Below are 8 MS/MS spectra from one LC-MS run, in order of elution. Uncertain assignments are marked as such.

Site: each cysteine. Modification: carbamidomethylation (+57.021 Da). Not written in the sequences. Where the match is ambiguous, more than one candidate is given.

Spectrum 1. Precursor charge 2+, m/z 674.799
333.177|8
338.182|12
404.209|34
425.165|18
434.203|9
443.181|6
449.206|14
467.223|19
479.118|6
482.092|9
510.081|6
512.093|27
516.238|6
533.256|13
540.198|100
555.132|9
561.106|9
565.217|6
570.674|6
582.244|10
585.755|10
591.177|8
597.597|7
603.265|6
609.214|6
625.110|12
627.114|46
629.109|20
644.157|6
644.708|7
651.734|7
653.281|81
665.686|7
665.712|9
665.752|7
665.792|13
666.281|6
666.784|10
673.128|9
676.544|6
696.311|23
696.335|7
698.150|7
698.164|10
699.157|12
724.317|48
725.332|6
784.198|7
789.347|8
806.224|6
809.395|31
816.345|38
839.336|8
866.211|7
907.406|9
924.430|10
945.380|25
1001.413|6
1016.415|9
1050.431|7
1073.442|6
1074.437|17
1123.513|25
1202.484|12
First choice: QD[Dehydrated]AQDLYEAGEK
Confidence: 0.85
Calculated monoisotopic mass: 1347.5943 Da
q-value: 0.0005
Precursor neutral mass: 1347.583 Da
Fragment annotation: y3 +GEK 333.177, y4 +A 404.209, y5 +E 533.256, y6 +Y 696.311, y7 +L 809.395, y8 +D 924.430, y10 +AQ 1123.513, b5 540.198, b6 +L 653.281, b7 +Y 816.345, b8 +E 945.380, b9 +A 1016.415, b10 +G 1073.442, b11 +E 1202.484, prec-18^2+ 665.792, prec-17^2+ 666.281, prec-17^2+ 13C 666.784

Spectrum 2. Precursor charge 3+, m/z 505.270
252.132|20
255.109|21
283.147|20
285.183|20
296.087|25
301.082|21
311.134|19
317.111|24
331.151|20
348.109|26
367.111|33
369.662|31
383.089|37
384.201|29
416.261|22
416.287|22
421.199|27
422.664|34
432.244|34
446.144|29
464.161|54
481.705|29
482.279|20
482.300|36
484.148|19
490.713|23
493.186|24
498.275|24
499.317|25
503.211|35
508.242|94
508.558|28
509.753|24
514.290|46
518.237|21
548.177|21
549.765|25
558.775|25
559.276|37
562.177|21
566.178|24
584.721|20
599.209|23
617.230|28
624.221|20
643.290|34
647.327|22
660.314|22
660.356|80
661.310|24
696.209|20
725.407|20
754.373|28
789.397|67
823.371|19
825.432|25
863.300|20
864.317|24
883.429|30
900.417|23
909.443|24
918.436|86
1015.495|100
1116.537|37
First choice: IK[Carbamyl]LTPEEEDRLK
Confidence: 0.65
Also possible: [Carbamyl]-IKLTPEEEDRLK (confidence 0.25)
Precursor neutral mass: 1512.788 Da
Fragment annotation for the leading candidate: y3 +RLK 416.287, y5 +ED 660.356, y6 +E 789.397, y7 +E 918.436, y8 +P 1015.495, y8^2+ 508.242, y9 +T 1116.537, y9^2+ 558.775, b2 +IK[Carbamyl] 285.183, b4 +LT 499.317, b6 +PE 725.407, b9^2+ +EED 549.765, y4-17 514.290, y7-18 900.417

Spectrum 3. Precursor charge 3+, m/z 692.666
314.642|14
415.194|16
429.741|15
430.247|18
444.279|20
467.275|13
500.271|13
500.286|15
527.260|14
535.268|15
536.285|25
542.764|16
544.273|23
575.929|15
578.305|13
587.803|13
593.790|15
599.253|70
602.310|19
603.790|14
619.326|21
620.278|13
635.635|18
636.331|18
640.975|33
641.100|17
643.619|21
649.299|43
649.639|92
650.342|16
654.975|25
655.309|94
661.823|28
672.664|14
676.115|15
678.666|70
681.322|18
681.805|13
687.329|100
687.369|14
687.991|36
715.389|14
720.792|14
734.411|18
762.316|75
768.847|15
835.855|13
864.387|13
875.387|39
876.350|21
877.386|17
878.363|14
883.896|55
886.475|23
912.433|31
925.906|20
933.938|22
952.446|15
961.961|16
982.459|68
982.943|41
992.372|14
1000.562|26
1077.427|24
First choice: LPVGPNHK[Carbamyl]LSNNYYCTR
Confidence: 0.35
Precursor neutral mass: 2074.976 Da
Fragment annotation: y4 599.253, y5 +Y 762.316, y6 +N 876.350, y8 +SN 1077.427, y10^2+ +K[Carbamyl]L 681.322, y14^2+ 883.896, y16^3+ +PV 654.975, b7 715.389, b8 +K[Carbamyl] 886.475, b9^2+ +L 500.286, y14-17^2+ 875.387, internal NHK[Carbamyl]L 536.285

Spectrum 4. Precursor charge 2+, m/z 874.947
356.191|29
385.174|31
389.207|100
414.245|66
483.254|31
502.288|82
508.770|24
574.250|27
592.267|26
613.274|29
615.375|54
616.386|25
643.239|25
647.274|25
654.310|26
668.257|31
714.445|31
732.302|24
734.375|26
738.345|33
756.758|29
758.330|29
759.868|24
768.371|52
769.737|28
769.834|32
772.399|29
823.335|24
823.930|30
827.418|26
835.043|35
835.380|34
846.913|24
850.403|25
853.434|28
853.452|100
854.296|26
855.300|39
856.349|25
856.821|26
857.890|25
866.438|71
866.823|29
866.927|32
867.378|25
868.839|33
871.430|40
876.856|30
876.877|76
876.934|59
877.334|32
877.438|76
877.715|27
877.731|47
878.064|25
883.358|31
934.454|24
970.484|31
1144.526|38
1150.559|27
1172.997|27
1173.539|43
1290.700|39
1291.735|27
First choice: VCAQSNK[Carbamyl]GFVIINQK
Confidence: 0.35
Also possible: VCAQSNKGFVIINQK[Carbamyl] (confidence 0.05)
Precursor neutral mass: 1747.879 Da
Fragment annotation for the leading candidate: y3 +NQK 389.207, y5 +II 615.375, y6 +V 714.445, y11 1290.700, b6-17 643.239, prec-17^2+ 866.438

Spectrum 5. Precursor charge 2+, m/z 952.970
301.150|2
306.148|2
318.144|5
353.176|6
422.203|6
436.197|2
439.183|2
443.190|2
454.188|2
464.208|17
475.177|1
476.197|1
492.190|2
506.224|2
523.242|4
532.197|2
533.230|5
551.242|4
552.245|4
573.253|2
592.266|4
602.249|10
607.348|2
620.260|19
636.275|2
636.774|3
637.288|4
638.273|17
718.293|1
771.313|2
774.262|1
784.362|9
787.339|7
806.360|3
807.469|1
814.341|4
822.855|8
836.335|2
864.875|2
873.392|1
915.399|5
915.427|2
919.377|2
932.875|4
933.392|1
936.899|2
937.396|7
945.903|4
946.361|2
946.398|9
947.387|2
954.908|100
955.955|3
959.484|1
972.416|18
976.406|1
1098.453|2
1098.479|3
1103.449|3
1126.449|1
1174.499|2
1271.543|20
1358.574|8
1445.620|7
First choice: VHSAVITVPAYFNDSQ[Deamidated]R
Confidence: 0.20
Also possible: VHSAVITVPAYFNDSQR[Deamidated] (confidence 0.15); VHSAVITVPAYFN[Deamidated]DSQR (confidence 0.05)
Precursor neutral mass: 1903.925 Da
Fragment annotation for the leading candidate: y5 620.260, y9 1098.479, b6 607.348, b8 +TV 807.469, y5-18 602.249

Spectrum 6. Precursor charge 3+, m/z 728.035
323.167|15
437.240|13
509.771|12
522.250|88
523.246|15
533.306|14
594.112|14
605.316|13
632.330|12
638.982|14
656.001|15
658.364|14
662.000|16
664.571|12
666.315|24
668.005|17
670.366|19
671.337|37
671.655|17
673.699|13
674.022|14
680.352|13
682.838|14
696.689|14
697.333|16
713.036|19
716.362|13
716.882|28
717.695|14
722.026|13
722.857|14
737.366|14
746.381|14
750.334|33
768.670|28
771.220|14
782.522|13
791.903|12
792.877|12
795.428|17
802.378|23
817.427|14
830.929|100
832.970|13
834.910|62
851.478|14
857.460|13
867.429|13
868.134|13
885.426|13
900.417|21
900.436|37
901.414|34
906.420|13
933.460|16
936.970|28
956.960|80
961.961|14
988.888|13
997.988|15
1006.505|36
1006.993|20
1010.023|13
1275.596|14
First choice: AVVLMSHLGRPDGVPMPDKY
Confidence: 0.90
Calculated monoisotopic mass: 2181.1075 Da
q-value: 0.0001
Precursor neutral mass: 2181.083 Da
Fragment annotation: y4 522.250, y6 +PM 750.334, y8 +GV 906.420, y12^2+ 666.315, y13^2+ +L 722.857, y15^2+ +SH 834.910, y16^2+ +M 900.436, y17^2+ +L 956.960, y18^2+ +V 1006.505, y18^3+ 671.337, b8 851.478, b14^2+ 716.882, b16^2+ +PM 830.929, b18^2+ +PD 936.970, y18-17^2+ 997.988, prec-18^3+ 722.026

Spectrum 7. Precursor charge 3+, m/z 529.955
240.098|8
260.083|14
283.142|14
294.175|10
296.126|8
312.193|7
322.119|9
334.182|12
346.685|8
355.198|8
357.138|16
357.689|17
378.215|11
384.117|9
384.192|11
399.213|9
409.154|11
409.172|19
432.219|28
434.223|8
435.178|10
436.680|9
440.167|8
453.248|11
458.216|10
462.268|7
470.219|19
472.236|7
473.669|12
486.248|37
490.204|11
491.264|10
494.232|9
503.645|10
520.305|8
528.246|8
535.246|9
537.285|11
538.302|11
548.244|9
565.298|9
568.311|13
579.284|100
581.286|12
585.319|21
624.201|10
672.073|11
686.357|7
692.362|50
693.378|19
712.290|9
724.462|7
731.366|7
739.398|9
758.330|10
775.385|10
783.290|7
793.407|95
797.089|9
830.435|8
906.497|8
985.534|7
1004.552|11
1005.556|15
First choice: LVIN[Deamidated]GSPITIFQER
Confidence: 0.80
Precursor neutral mass: 1586.843 Da
Fragment annotation: y3 +QER 432.219, y4 +F 579.284, y5 +I 692.362, y5^2+ 346.685, y6 +T 793.407, y7 +I 906.497, b6 585.319, y8-18 985.534, y9-17^2+ 537.285, y10-18^2+ 565.298, internal N[Deamidated]GS 260.083, internal N[Deamidated]GSP 357.138

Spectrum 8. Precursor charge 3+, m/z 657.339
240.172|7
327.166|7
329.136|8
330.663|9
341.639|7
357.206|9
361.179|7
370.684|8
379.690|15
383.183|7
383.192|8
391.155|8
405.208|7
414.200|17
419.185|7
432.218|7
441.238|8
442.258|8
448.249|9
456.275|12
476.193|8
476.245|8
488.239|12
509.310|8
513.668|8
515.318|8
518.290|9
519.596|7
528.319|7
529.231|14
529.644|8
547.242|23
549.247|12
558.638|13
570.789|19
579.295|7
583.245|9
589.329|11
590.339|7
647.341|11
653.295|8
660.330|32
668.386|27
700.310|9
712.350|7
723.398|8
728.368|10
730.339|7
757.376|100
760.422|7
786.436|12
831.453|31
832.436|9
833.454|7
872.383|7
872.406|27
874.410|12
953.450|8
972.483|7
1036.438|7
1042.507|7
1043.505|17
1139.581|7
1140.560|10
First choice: AIAELGIYPAVDPLDST[Dehydrated]SR
Confidence: 0.15
Also possible: AIAELGIYPAVDPLDS[Dehydrated]TSR (confidence 0.10); AIAELGIYPAVDPLDSTS[Dehydrated]R (confidence 0.10)
Precursor neutral mass: 1968.995 Da
Fragment annotation for the leading candidate: y4 432.218, y5 +D 547.242, y6 +L 660.330, y6^2+ 330.663, y7 +P 757.376, y8 +D 872.406, y10 +AV 1042.507, y11 +P 1139.581, b7 668.386, b8 +Y 831.453, y4-18 414.200, y5-18 529.231, y7-17^2+ 370.684, y9-18 953.450, y14-17^2+ 728.368, internal PAVD 383.192

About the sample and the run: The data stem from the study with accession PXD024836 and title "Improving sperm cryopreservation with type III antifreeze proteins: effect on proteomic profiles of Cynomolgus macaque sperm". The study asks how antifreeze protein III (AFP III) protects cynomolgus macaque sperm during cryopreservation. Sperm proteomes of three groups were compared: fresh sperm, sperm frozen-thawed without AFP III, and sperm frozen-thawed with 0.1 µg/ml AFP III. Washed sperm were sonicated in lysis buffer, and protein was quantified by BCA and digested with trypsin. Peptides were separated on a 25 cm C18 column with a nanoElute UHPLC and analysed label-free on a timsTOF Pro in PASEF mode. Recorded for this sample: organism: Macaca fascicularis; material: sperm. Digest: trypsin. Which instrument? timsTOF Pro.